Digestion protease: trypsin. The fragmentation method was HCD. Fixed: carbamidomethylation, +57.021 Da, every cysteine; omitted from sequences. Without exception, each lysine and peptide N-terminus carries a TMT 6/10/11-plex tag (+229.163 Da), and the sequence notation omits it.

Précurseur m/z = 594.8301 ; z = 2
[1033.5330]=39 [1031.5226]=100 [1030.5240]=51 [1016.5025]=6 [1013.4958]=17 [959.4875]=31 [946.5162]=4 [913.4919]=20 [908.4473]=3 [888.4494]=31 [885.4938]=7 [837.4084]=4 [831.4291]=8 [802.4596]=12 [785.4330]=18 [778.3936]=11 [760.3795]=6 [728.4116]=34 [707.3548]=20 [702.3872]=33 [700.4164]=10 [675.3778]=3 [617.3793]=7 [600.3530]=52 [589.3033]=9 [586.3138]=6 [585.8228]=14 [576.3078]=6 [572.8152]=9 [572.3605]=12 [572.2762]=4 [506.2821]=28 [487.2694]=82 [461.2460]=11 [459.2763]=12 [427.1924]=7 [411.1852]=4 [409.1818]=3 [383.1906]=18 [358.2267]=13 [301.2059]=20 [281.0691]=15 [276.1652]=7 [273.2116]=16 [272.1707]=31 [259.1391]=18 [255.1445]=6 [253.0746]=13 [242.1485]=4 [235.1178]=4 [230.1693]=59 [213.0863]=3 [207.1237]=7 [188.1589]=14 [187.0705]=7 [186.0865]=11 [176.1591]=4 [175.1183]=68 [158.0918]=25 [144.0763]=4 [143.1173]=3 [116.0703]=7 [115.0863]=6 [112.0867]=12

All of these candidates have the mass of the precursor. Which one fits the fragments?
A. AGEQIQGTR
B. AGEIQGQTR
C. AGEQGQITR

B, AGEIQGQTR. The counts of b and y ions that match are 11 for A, 14 for B and 9 for C.

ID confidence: 0.99
Marked peaks:
175.12  y1
276.17  y2
461.25  y4
589.30  y5
702.39  y6
831.43  y7
888.45  y8
301.21  b1
358.23  b2
487.27  b3
600.35  b4
728.41  b5
785.43  b6
913.49  b7
158.09  y1-NH3
259.14  y2-NH3
572.28  y5-NH3
273.21  a1
459.28  a3
572.36  a4
700.42  a5
885.49  a7
585.82  precursor-H2O 2+
586.31  precursor-NH3 2+
186.09  internal-QG
187.07  internal-GE
242.15  internal-IQ
112.09  imm. R-NH3
230.17  intact tag